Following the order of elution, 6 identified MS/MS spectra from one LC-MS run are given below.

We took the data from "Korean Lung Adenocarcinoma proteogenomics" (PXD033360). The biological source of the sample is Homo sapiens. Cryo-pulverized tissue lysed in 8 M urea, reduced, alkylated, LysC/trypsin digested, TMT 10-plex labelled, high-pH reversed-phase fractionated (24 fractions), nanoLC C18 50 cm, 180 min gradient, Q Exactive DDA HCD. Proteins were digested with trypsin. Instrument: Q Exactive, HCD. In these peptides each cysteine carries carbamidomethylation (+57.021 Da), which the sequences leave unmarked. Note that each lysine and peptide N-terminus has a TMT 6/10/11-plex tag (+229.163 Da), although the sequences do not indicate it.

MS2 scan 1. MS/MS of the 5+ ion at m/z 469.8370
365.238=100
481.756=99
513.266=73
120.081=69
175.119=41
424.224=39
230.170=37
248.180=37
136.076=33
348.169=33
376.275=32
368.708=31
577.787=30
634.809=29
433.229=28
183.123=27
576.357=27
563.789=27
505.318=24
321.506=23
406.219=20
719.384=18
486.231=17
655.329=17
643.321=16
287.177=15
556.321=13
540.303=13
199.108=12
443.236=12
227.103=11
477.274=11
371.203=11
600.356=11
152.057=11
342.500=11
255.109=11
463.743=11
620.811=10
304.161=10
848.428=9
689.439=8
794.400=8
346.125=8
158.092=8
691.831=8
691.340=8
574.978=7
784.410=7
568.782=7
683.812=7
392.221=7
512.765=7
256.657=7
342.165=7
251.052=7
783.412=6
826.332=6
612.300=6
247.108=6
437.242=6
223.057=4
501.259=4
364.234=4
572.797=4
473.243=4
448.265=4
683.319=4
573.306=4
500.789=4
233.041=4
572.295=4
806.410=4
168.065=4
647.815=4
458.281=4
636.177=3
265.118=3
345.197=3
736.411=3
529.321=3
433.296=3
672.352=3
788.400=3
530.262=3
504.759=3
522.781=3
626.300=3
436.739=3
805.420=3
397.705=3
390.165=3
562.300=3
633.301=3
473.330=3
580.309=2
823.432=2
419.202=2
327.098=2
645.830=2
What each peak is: 175.119 (y1), 304.161 (y2), 287.177 (y4(2+)), 736.411 (y5), 368.708 (y5(2+)), 433.229 (y6(2+)), 481.756 (y7(2+)), 321.506 (y7(3+)), 540.303 (b2), 655.329 (b3), 406.219 (b4(2+)), 513.266 (b6(2+)), 577.787 (b7(2+)), 634.809 (b8(2+)), 691.831 (b9(2+)), 158.092 (y1-NH3), 443.236 (y3-NH3), 556.321 (y4-NH3), 719.384 (y5-NH3), 848.428 (y6-NH3), 424.224 (y6-H2O(2+)), 473.243 (y7-NH3(2+)), 530.262 (y8-NH3(2+)), 794.400 (b4-NH3), 397.705 (b4-NH3(2+)), 568.782 (b7-H2O(2+)), 626.300 (b8-NH3(2+)), 683.319 (b9-NH3(2+)), 365.238 (a1), 199.108 (int PE-CO), 227.103 (int PE), 371.203 (int DRV), 390.165 (int PEY), 419.202 (int FDR), 486.231 (int DRVD), 562.300 (int EYLR), 120.081 (imm F), 136.076 (imm Y), 230.170 (cleaved tag)
Rank 1: YFDRVDENNPEYLRER isolated at M+1
Est. probability: 0.99
Modifications: only the fixed ones | Elemental formula: C100[13C]4H155N28[15N]O33 | Monoisotopic mass: 2343.1447 Da | Explained intensity: 63% | Protein: Alpha-adducin (ADD1, P35611)

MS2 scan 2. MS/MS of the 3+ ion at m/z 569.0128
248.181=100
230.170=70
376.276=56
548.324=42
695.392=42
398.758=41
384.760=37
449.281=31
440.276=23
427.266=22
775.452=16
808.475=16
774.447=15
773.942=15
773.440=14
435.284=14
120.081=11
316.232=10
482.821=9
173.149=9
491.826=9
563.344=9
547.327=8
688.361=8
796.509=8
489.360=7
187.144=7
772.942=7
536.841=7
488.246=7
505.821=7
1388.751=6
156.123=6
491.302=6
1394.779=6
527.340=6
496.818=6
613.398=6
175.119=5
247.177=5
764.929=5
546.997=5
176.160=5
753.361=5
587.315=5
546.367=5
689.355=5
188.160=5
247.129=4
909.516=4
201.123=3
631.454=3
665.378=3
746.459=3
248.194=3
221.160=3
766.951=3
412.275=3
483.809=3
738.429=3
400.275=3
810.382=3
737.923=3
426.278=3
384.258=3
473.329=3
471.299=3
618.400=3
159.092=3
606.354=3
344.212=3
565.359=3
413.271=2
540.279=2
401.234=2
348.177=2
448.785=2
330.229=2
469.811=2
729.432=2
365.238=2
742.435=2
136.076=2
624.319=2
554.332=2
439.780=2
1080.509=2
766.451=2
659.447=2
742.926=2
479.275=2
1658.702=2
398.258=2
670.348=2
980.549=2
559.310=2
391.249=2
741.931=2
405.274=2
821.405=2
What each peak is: 376.276 (y1), 489.360 (y2), 618.400 (y3), 746.459 (y4), 344.212 (b1), 401.234 (b2), 587.315 (b3), 688.361 (b4), 479.275 (b6(2+)), 729.432 (y4-NH3), 670.348 (b4-H2O), 159.092 (imm W), 230.170 (cleaved tag)
Rank 1: NGWTLRQEIK isolated at M+2
Est. probability: 0.90
Modifications: only the fixed ones | Elemental formula: C71[13C]8H129N19[15N]2O20 | Monoisotopic mass: 1701.9932 Da | Explained intensity: 18% | Protein: Oxysterol-binding protein 1 (OSBP, P22059)

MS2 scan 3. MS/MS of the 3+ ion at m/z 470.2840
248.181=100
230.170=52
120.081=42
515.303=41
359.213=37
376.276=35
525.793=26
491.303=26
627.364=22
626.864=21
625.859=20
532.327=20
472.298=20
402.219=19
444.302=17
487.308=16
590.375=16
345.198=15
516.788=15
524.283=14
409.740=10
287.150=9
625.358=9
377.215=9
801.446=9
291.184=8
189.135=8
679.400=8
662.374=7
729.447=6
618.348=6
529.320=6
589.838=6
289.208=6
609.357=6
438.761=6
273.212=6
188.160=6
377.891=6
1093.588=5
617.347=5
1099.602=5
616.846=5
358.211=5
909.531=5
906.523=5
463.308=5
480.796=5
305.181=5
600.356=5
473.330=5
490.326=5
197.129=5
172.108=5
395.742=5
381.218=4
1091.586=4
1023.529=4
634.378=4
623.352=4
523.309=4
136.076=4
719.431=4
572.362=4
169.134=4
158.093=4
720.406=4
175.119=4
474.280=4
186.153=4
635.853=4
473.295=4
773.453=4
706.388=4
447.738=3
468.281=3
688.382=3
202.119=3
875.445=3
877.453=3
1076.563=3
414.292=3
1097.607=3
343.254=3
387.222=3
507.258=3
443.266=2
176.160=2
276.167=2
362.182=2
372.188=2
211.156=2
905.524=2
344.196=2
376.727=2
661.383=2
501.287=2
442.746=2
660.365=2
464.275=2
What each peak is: 376.276 (y1), 491.303 (y2), 590.375 (y3), 532.327 (y7(2+)), 345.198 (b1), 402.219 (b2), 515.303 (b3), 662.374 (b4), 409.740 (b5(2+)), 516.788 (b7(2+)), 473.295 (y2-H2O), 474.280 (y2-NH3), 572.362 (y3-H2O), 729.447 (y4-NH3), 438.761 (y5-NH3(2+)), 801.446 (b5-NH3), 487.308 (a3), 634.378 (a4), 464.275 (prec-NH3(3+)), 120.081 (imm F), 230.170 (cleaved tag)
Rank 1: DGLFRVDK isolated at M+1
Est. probability: 0.99
Modifications: only the fixed ones | Elemental formula: C58[13C]8H108N14[15N]2O17 | Monoisotopic mass: 1406.8287 Da | Explained intensity: 38% | Protein: LIM domain-containing protein 1 (LIMD1, Q9UGP4)

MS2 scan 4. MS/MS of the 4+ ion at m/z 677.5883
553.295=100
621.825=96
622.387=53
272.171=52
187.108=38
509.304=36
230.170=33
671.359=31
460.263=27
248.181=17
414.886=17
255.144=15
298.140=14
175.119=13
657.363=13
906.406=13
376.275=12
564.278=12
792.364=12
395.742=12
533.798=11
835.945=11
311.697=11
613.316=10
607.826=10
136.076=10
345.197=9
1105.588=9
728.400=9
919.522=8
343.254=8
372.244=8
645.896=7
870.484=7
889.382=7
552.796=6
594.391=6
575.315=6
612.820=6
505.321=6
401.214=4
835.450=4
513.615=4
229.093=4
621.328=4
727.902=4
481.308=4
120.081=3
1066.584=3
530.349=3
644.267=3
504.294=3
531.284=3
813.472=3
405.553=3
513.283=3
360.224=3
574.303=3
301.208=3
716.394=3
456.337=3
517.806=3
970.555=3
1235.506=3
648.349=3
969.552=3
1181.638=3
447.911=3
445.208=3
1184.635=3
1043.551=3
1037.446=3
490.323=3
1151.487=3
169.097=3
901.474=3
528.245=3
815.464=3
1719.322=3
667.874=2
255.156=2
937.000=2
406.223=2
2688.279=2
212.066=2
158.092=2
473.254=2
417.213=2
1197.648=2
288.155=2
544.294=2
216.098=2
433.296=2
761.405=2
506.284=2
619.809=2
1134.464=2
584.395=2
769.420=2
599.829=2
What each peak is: 175.119 (y1), 272.171 (y2), 401.214 (y3), 564.278 (y4), 792.364 (y6), 906.406 (y7), 1037.446 (y8), 1151.487 (y9), 345.197 (b1), 473.254 (b2), 574.303 (b3), 1105.588 (b7), 553.295 (b7(2+)), 621.825 (b8(2+)), 414.886 (b8(3+)), 671.359 (b9(2+)), 447.911 (b9(3+)), 727.902 (b10(2+)), 835.450 (b12(2+)), 158.092 (y1-NH3), 255.144 (y2-NH3), 889.382 (y7-NH3), 1134.464 (y9-NH3), 1235.506 (y10-NH3), 544.294 (b7-H2O(2+)), 612.820 (b8-H2O(2+)), 613.316 (b8-NH3(2+)), 769.420 (b11-H2O(2+)), 216.098 (int TN), 229.093 (int NN), 120.081 (imm F), 136.076 (imm Y), 230.170 (cleaved tag), 728.400 (b10(2+) iso1), 835.945 (b12(2+) iso1)
Rank 1: DQTIRFDHVITNMNNNYEPR isolated at M+1
Est. probability: 0.99
Modifications: only the fixed ones | Elemental formula: C113[13C]4H181N34[15N]O37S | Monoisotopic mass: 2705.3183 Da | Explained intensity: 54% | Protein: Complement C1q subcomponent subunit B (C1QB, P02746)

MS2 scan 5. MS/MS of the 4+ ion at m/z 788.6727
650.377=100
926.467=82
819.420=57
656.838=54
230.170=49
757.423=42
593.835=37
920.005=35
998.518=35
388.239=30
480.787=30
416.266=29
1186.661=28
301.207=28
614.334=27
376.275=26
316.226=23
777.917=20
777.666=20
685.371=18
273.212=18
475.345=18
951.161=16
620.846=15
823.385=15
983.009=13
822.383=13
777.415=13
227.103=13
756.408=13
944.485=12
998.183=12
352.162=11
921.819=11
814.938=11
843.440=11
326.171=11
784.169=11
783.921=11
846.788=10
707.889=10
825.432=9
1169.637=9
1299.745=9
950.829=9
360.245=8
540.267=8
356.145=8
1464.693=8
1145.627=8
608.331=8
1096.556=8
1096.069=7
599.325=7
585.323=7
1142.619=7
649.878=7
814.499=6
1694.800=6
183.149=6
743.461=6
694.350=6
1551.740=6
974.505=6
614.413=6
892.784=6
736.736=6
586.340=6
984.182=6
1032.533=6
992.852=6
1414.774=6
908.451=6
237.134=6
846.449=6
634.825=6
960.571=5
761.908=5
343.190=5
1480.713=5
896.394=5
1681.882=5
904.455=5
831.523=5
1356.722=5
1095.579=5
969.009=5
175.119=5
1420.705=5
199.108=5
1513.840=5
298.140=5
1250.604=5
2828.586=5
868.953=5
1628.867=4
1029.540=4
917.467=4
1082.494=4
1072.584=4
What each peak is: 376.275 (y1), 475.345 (y2), 316.226 (y3(2+)), 831.523 (y5), 416.266 (y5(2+)), 960.571 (y6), 480.787 (y6(2+)), 1186.661 (y8), 593.835 (y8(2+)), 1299.745 (y9), 650.377 (y9(2+)), 1414.774 (y10), 707.889 (y10(2+)), 1513.840 (y11), 757.423 (y11(2+)), 1628.867 (y12), 814.938 (y12(2+)), 920.005 (y14(2+)), 846.449 (y21(3+)), 921.819 (y23(3+)), 950.829 (y24(3+)), 301.207 (b1), 388.239 (b2), 614.334 (b4), 685.371 (b5), 756.408 (b6), 843.440 (b7), 944.485 (b8), 599.325 (b10(2+)), 656.838 (b11(2+)), 761.908 (b13(2+)), 819.420 (b14(2+)), 868.953 (b15(2+)), 926.467 (b16(2+)), 983.009 (b17(2+)), 892.784 (b23(3+)), 614.413 (y3-NH3), 743.461 (y4-NH3), 814.499 (y5-NH3), 1072.584 (y7-NH3), 1169.637 (y8-NH3), 585.323 (y8-NH3(2+)), 969.009 (y15-NH3(2+)), 1095.579 (y17-NH3(2+)), 825.432 (b7-H2O), 917.467 (b16-H2O(2+)), 273.212 (a1), 360.245 (a2), 586.340 (a4), 783.921 (prec-H2O(4+)), 784.169 (prec-NH3(4+)), 199.108 (int TP), 227.103 (int PE), 298.140 (int PEA), 326.171 (int DPI), 356.145 (int PEE), 540.267 (int PIDVD), 694.350 (int PRDPID), 230.170 (cleaved tag), 846.788 (y21(3+) iso1), 951.161 (y24(3+) iso1)
Rank 1: ASPEAASTPRDPIDVDLPEEAERVK isolated at M+1
Est. probability: 0.99
Modifications: only the fixed ones | Elemental formula: C130[13C]8H226N34[15N]2O47 | Monoisotopic mass: 3149.6610 Da | Explained intensity: 76% | Protein: Protein PML (PML, P29590)

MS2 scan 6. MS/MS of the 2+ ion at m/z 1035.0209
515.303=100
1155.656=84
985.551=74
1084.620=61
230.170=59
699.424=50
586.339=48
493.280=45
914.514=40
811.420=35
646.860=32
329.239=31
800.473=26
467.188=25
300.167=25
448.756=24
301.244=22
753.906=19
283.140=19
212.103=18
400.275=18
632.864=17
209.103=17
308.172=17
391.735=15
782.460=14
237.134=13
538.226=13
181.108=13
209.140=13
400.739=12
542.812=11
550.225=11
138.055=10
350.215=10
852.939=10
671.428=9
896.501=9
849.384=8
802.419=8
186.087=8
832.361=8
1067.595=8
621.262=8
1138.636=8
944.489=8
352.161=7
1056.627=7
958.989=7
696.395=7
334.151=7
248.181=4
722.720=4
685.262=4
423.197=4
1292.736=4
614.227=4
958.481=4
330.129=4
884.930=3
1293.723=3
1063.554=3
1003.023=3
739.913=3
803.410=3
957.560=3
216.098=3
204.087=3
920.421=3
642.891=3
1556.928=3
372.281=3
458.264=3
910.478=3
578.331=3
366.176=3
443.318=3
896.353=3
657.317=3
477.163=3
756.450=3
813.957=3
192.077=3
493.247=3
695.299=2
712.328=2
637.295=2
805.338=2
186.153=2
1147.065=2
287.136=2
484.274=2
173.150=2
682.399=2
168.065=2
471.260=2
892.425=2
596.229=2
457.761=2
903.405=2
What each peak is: 329.239 (b1), 400.275 (b2), 515.303 (b3), 586.339 (b4), 699.424 (b5), 800.473 (b6), 914.514 (b7), 985.551 (b8), 1084.620 (b9), 1155.656 (b10), 646.860 (b11(2+)), 696.395 (b12(2+)), 753.906 (b13(2+)), 811.420 (b14(2+)), 186.087 (y2-H2O), 283.140 (y3-H2O), 896.353 (y8-H2O), 782.460 (b6-H2O), 896.501 (b7-H2O), 1067.595 (b9-NH3), 1138.636 (b10-NH3), 802.419 (b14-H2O(2+)), 301.244 (a1), 372.281 (a2), 671.428 (a5), 957.560 (a8), 1056.627 (a9), 181.108 (int AH-CO), 209.103 (int AH), 209.140 (int HV-CO), 212.103 (int PN), 216.098 (int TN), 237.134 (int HV), 287.136 (int TNA), 308.172 (int VAH), 330.129 (int VDD), 352.161 (int HVD), 423.197 (int AHVD), 467.188 (int HVDD), 477.163 (int VDDM(+15.99)), 230.170 (cleaved tag)
Rank 1: VADALTNAVAHVDDM(+15.99)PNA
Est. probability: 0.90
Modifications: oxidation on M15 | Elemental formula: C84[13C]4H142N23[15N]O31S | Monoisotopic mass: 2068.0098 Da | Explained intensity: 72% | Protein: Hemoglobin subunit alpha (HBA1, P69905)